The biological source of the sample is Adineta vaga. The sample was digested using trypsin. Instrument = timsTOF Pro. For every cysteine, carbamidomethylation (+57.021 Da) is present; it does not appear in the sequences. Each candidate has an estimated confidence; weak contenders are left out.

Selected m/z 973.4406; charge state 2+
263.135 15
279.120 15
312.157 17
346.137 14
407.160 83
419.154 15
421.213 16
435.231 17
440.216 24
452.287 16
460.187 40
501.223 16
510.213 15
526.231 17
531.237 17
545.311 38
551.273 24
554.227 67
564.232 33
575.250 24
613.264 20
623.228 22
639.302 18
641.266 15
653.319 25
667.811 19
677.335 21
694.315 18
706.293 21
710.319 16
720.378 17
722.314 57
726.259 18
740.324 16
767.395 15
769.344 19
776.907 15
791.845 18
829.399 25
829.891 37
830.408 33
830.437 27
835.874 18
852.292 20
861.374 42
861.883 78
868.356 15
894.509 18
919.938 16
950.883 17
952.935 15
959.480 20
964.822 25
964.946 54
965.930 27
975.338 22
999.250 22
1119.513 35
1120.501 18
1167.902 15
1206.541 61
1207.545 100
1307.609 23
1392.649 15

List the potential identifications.
YNEFSVSCEGDIEQLR
Estimated confidence: confident
Other contenders: -

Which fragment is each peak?
545.311 y4, 830.437 y7, 959.480 y8, 1119.513 y9, 1206.541 y10, 653.319 y11++, 1392.649 y12, 407.160 b3, 554.227 b4, 641.266 b5, 740.324 b6, 722.314 b6-H2O, 526.231 a4, 613.264 a5, 421.213 int FSVS

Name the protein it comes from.
Uncharacterized protein (XAT740_LOCUS23389, A0A814W1T8, Adineta ricciae), residues 1849 to 1864; the same sequence is also encoded elsewhere (other genes: 7).

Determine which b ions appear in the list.
b3, b4, b5 and b6.

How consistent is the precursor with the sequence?
Error in ppm: +7.3 (calculated m/z 973.4335).